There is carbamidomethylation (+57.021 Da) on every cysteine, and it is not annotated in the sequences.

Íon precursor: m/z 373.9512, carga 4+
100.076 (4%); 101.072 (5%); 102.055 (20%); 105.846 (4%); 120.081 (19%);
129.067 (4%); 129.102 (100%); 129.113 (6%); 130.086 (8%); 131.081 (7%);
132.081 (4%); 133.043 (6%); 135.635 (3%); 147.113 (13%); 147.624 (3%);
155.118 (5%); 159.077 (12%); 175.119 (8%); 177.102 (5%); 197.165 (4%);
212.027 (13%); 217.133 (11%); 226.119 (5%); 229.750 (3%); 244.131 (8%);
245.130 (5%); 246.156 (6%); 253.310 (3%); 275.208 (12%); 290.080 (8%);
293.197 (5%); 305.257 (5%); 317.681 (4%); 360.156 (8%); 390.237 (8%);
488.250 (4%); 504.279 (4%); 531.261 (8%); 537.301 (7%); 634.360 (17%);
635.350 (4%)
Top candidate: KICEATGVPFDKK
Confidence: firm
Cleavages seen: 6 of 12
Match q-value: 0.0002
Source protein: Small ribosomal subunit protein uS13 (rpsM, Q0K642)
Position in protein: 32-44
Observed mass: 1491.776 Da
Assignments:
E immonium: 102.055
F immonium: 120.081
y1-H2O: 129.102
y1-NH3: 130.086
C(cam) immonium: 133.043
y1: 147.113
y2: 275.208
y5++: 317.681
int. PFD: 360.156
y3: 390.237
int. PFDK: 488.250
b4: 531.261
y4: 537.301
y5: 634.360

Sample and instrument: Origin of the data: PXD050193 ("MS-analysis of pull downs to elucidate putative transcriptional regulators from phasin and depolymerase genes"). This sample is of Cupriavidus necator H16 origin. Sample conditions: strain: Re2058/pCB113 (derived from H16); material: promoter pull-down eluate from crude protein extract; medium: mineral salts medium with canola oil and urea; treatment: promoter DNA pull-down. Protein cleavage by trypsin. Mass spectrometer: Q Exactive HF. The software merged each recognised isotope cluster into one peak at charge 1.